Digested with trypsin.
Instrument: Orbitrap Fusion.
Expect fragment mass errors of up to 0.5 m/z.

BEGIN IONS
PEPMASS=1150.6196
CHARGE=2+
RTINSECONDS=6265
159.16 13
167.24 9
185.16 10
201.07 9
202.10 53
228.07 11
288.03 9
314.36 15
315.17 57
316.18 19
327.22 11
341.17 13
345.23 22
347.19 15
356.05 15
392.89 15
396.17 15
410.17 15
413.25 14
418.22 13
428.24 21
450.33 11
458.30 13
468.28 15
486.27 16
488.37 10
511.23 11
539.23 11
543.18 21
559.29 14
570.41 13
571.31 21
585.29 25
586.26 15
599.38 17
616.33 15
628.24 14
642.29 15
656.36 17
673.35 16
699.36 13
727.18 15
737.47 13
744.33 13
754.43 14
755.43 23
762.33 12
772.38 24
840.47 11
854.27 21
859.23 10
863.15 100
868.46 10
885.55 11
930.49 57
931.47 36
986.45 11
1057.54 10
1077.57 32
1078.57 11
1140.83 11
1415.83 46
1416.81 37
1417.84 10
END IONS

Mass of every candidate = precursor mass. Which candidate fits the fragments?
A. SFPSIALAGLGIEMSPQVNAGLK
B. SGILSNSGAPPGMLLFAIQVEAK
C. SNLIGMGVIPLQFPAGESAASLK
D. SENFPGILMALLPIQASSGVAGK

SNLIGMGVIPLQFPAGESAASLK, listed as C.

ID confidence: 0.99
Fragment matches: 202.10 [b2] | 315.17 [b3] | 347.19 [y3] | 410.17 [b4-H2O] | 418.22 [y4] | 428.24 [b4] | 468.28 [b5-NH3] | 559.29 [y6-NH3] | 599.38 [b6-NH3] | 616.33 [b6] | 656.36 [b7-NH3] | 673.35 [b7] | 744.33 [a8 or y8-H2O] | 754.43 [b8-H2O] | 755.43 [b8-NH3] | 762.33 [y8] | 772.38 [b8] | 868.46 [b9-NH3] | 885.55 [b9] | 930.49 [y10] | 931.47 [y10 M+1] | 1077.57 [y11] | 1415.83 [y14] | 1416.81 [y14 M+1]